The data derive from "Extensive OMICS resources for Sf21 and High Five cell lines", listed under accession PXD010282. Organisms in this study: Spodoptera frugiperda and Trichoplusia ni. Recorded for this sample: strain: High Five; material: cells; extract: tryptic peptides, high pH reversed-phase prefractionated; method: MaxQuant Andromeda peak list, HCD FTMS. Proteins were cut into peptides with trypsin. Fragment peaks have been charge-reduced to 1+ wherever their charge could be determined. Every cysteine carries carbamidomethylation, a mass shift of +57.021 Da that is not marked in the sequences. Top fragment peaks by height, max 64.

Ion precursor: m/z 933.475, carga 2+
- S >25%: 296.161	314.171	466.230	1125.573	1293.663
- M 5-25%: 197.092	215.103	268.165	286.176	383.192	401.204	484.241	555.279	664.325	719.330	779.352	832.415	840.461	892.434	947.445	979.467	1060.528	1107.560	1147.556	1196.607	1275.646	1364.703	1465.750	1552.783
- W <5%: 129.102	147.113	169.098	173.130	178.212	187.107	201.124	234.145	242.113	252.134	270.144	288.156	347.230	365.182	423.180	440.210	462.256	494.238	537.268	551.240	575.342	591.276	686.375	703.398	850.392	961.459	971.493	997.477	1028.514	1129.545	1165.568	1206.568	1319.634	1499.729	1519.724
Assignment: (ac)-ATVSTAPAPGMHQIDLSK
Estimated probability: 0.99
Next best: -
PTMs: acetylation on the N-terminus
Calculated monoisotopic mass: 1864.9353 Da
Intensity explained: 80%
Taxon: Trichoplusia ni
Precursor neutral mass: 1864.935 Da
Order not fixed by the main ion series: A1-T2
Identified fragments:
m/z 147.113: y1
m/z 234.145: y2
m/z 347.230: y3
m/z 462.256: y4
m/z 575.342: y5
m/z 703.398: y6
m/z 840.461: y7
m/z 971.493: y8
m/z 1028.514: y9
m/z 1125.573: y10
m/z 1196.607: y11
m/z 1293.663: y12
m/z 1364.703: y13
m/z 1465.750: y14
m/z 1552.783: y15
m/z 215.103: b2
m/z 314.171: b3
m/z 401.204: b4
m/z 1519.724: b15
m/z 129.102: y1-H2O
m/z 686.375: y6-NH3
m/z 1107.560: y10-H2O
m/z 1275.646: y12-H2O
m/z 197.092: b2-H2O
m/z 296.161: b3-H2O
m/z 383.192: b4-H2O
m/z 484.241: b5-H2O
m/z 555.279: b6-H2O
m/z 187.107: a2
m/z 286.176: a3
m/z 169.098: int AP
m/z 173.130: int TV-CO
m/z 201.124: int TV
m/z 252.134: int TAP-H2O
m/z 270.144: int TAP
m/z 288.156: int TVS
m/z 423.180: int PGMH
m/z 494.238: int HQID
m/z 551.240: int PGMHQ
m/z 591.276: int PAPGMH
m/z 664.325: int PGMHQI